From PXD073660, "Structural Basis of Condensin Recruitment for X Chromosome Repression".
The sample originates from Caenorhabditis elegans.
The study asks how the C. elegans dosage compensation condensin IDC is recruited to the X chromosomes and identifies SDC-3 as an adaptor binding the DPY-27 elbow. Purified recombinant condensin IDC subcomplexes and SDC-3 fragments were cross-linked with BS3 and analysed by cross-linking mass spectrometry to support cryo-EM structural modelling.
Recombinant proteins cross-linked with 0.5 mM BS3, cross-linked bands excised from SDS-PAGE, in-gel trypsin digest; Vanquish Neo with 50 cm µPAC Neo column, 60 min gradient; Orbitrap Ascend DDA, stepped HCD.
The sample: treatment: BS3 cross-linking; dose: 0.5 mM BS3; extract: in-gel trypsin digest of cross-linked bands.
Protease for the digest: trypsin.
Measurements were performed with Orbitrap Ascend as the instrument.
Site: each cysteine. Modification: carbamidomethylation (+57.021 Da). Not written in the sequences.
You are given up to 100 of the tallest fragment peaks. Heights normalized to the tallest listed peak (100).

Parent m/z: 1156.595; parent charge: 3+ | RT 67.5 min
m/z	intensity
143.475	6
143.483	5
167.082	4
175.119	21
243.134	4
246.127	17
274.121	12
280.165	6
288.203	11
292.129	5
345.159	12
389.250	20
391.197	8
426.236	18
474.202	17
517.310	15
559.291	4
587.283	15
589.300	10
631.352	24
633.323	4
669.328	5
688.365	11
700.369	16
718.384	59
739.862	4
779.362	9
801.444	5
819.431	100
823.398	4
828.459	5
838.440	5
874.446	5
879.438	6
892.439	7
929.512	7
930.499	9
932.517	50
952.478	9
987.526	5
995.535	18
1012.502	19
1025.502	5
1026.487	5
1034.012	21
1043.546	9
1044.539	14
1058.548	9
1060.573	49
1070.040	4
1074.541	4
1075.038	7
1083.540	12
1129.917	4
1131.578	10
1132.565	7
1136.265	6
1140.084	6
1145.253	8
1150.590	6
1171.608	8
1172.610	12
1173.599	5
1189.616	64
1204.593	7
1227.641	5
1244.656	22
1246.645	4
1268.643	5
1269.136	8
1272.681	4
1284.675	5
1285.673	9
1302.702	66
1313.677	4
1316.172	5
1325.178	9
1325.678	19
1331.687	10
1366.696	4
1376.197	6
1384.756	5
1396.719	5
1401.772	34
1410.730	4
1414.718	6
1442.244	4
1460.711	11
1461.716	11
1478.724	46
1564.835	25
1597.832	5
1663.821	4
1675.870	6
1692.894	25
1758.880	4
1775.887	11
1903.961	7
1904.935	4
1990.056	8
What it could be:
* CLAEILKTDSLSM(ox)PSIQYVLEQLTSNQTLR, 0.99
Modified residues: oxidation on M13; Chemical formula: C149H251N39O51S2; Calculated monoisotopic mass: 3466.7688 Da; Bonds covered: 26 of 29; Organism: Caenorhabditis elegans; Measured neutral mass: 3466.763 Da
What each peak is: {"y1": 175.119, "y2": 288.203, "y3": 389.250, "y4": 517.310, "y5": 631.352, "y6": 718.384, "y7": 819.431, "y8": 932.517, "y9": 1060.573, "y10": 1189.616, "y11": 1302.702, "y12": 1401.772, "y13": 1564.835, "y14": 1692.894, "y17": 1990.056, "y17(2+)": 995.535, "y28(2+)": 1597.832, "b2": 274.121, "b3": 345.159, "b4": 474.202, "b5": 587.283, "b6": 700.369, "b7": 828.459, "b8": 929.512, "b9": 1044.539, "b10": 1131.578, "b11": 1244.656, "b12": 1331.687, "b13": 1478.724, "b13(2+)": 739.862, "b16": 1775.887, "b17": 1903.961, "b17(2+)": 952.478, "b18(2+)": 1034.012, "b19(2+)": 1083.540, "b20(2+)": 1140.084, "b22(2+)": 1268.643, "b23(2+)": 1325.178, "y9-NH3": 1043.546, "y10-H2O": 1171.608, "y11-NH3": 1285.673, "y14-NH3": 1675.870, "y14-NH3(2+)": 838.440, "y24-NH3(2+)": 1376.197, "b12-H2O": 1313.677, "b13-CH4SO": 1414.718, "b13-H2O": 1460.711, "b15-NH3(2+)": 823.398, "b16-NH3": 1758.880, "b16-H2O(2+)": 879.438, "b18-NH3(2+)": 1025.502, "b19-H2O(2+)": 1074.541, "b19-NH3(2+)": 1075.038, "b23-H2O(2+)": 1316.172, "b24-H2O(2+)": 1366.696, "a2": 246.127, "a5": 559.291, "parent-H2O(3+)": 1150.590, "int. EI": 243.134, "int. QY": 292.129, "int. QYV": 391.197, "int. PSIQ": 426.236, "int. PSIQY": 589.300, "int. PSIQYV": 688.365, "y10-H2O M+1": 1172.610, "b22(2+) M+1": 1269.136, "b23(2+) M+1": 1325.678, "b13-H2O M+1": 1461.716}